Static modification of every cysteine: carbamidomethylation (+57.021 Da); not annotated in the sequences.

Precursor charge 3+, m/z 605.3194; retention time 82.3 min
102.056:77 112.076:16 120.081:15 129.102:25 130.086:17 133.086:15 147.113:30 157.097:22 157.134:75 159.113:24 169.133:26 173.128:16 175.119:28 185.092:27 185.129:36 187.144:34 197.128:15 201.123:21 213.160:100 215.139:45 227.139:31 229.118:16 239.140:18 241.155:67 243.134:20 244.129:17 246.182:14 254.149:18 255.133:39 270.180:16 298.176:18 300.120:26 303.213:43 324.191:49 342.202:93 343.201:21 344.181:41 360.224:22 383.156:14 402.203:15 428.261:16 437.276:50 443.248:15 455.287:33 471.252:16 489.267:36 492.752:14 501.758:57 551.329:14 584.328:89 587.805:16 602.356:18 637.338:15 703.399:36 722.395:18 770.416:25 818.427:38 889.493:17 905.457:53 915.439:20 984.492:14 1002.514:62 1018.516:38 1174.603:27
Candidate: (+26)-TITLEVEPSDTIENVK (confidence 0.80) or something else (confidence 0.20)
Measured neutral mass: 1812.936 Da
Matched peaks:
102.056 → imm(E)
129.102 → y1-H2O
130.086 → y1-NH3
147.113 → y1
157.097 → PS-CO internal
185.092 → PS internal
187.144 → IT-CO internal
197.128 → IT-H2O internal
201.123 → EV-CO internal
213.160 → a2
215.139 → IT internal
229.118 → EV internal
241.155 → b2
243.134 → LE internal
246.182 → y2
300.120 → PSD internal
324.191 → b3-H2O
342.202 → b3
343.201 → y3-NH3
344.181 → TLE internal
360.224 → y3
437.276 → b4-H2O
443.248 → TLEV internal
455.287 → b4
471.252 → y4-H2O
489.267 → y4
492.752 → y9-H2O++
501.758 → y9++
584.328 → b5
602.356 → y5
703.399 → y6
818.427 → y7
905.457 → y8
984.492 → y9-H2O
1002.514 → y9

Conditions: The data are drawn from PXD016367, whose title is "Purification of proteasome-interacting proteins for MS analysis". The sample was prepared from Homo sapiens. The sample: strain: HCT116; material: cells; genotype: PSMD6-EGFP-3xFLAG knock-in (homozygous); treatment: formaldehyde cross-linking 0.2%; extract: anti-FLAG pull-down, FLAG peptide elution. Digestion of the proteins employed trypsin. The instrument was Q Exactive, and the fragmentation method was HCD.